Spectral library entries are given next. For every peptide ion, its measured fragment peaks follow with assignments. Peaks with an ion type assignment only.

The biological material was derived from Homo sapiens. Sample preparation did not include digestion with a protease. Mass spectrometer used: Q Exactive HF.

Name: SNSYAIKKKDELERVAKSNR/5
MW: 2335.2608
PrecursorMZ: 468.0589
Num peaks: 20
174.087 2 a2
184.072 1 b2-18
185.055 4 b2-17
202.082 5 b2
223.107 16 internal SY-28
251.103 3 internal SY
257.197 1 internal KK
480.270 1 y8(2+)
536.812 5 y9(2+)
683.392 1 y17(3+)
712.400 2 y18(3+)
1201.657 8 y10
1316.688 12 y11
1444.781 14 y12
1572.873 22 y13
1700.968 27 y14
1814.053 26 y15
1885.089 100 y16
2135.186 36 y18
2232.208 39 y19-17
P(correct): 0.99

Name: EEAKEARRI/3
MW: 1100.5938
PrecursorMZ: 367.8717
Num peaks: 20
84.045 20 Imm-E-18
84.081 13 Imm-K-17
86.097 8 Imm-L/I
102.055 11 a1
200.139 4 internal AK
231.097 5 a2
241.082 6 b2-18
378.230 4 y6-17(2+)
477.242 2 b8-17(2+)
498.314 2 y4-17
515.340 51 y4
569.256 5 b5-18
627.357 2 y5-17
644.382 18 y5
772.475 26 y6
826.489 8 y7-17
843.513 100 y7
954.548 25 y8-18
970.505 57 b8
972.557 24 y8
P(correct): 0.99